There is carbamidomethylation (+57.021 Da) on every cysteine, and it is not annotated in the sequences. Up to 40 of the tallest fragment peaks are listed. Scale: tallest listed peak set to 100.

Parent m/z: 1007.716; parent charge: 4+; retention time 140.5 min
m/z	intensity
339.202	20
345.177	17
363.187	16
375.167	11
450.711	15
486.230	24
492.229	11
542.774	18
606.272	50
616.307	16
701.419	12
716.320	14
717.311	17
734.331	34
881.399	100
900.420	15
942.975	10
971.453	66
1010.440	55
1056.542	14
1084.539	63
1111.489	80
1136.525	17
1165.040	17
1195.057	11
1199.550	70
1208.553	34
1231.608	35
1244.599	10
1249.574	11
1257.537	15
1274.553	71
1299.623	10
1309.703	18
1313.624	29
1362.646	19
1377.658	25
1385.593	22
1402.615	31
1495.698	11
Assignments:
  363.187 y3 +ESK
  492.229 y4 +E
  606.272 y5 +N
  734.331 y6 +Q
  881.399 y7 +F
  1010.440 y8 +E
  1111.489 y9 +T
  1274.553 y10 +Y
  1402.615 y11 +Q
  900.420 b9
  450.711 b9++
  971.453 b10 +A
  486.230 b10++
  1084.539 b11 +I
  542.774 b11++
  1231.608 b12 +F
  616.307 b12++
  1362.646 b13 +M
  1136.525 b21++
  1165.040 b22++ +G
  1208.553 b23++ +S
  1313.624 b25++ +PI
  1377.658 b26++ +Q
  345.177 y3-H2O
  716.320 y6-H2O
  717.311 y6-NH3
  1257.537 y10-NH3
  1385.593 y11-NH3
  1195.057 y21-H2O++
  1199.550 b23-H2O++
  1056.542 a11
  339.202 int. PIQ
Candidates, best first: {"ATQDERGAAAIFMMQLDDHLGGSPIQYTEFQNEESK": "fairly confident, 90%"}
Modifications: none | Molecular formula: C172H263N47O61S2 | Calculated monoisotopic mass: 4026.8364 Da | Cleavages seen: 17 of 35 | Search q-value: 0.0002 | Protein match: Scinderin like a (scinla, A0A671V506) | Protein's organism: Sparus aurata

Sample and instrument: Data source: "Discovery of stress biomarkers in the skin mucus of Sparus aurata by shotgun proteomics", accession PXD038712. Species: Sparus aurata. Digested with trypsin. Run on Q Exactive.